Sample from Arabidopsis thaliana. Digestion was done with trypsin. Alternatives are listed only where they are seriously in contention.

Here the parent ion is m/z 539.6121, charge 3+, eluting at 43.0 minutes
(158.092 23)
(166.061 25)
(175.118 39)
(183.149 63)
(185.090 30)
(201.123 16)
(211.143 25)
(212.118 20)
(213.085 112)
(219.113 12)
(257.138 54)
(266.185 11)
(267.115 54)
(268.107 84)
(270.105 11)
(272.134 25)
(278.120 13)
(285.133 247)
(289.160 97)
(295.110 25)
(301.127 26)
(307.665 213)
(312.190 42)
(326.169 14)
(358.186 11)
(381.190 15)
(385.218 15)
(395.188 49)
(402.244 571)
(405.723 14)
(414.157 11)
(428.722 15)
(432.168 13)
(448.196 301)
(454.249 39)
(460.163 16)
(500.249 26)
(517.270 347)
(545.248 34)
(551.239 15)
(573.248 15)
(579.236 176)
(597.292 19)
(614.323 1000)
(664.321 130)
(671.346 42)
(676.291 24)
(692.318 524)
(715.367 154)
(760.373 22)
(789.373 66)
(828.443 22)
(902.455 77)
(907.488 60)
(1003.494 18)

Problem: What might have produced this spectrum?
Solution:
1. FHYMLPLTPDLGGR, probability 0.99

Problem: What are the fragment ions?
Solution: {"y1-NH3+": 158.092, "y1+": 175.118, "internal LP-CO": 183.149, "internal PD-CO": 185.090, "internal LP": 211.143, "internal PD": 213.085, "a2+": 257.138, "internal YM-CO": 267.115, "y3-NH3+": 272.134, "b2+": 285.133, "y3+": 289.160, "internal YM": 295.110, "internal HY": 301.127, "y6++": 307.665, "internal PLT": 312.190, "internal PDL": 326.169, "y7++": 358.186, "y4-NH3+": 385.218, "b6++": 395.188, "y4+": 402.244, "y8-H2O++": 405.723, "internal HYM": 432.168, "b3+": 448.196, "y9-H2O++": 454.249, "y5-NH3+": 500.249, "y5+": 517.270, "internal HYML": 545.248, "a4+": 551.239, "b4+": 579.236, "y6-NH3+": 597.292, "y6+": 614.323, "a5+": 664.321, "b5+": 692.318, "y7+": 715.367, "b6+": 789.373, "b7+": 902.455, "y9-H2O+": 907.488, "b8+": 1003.494}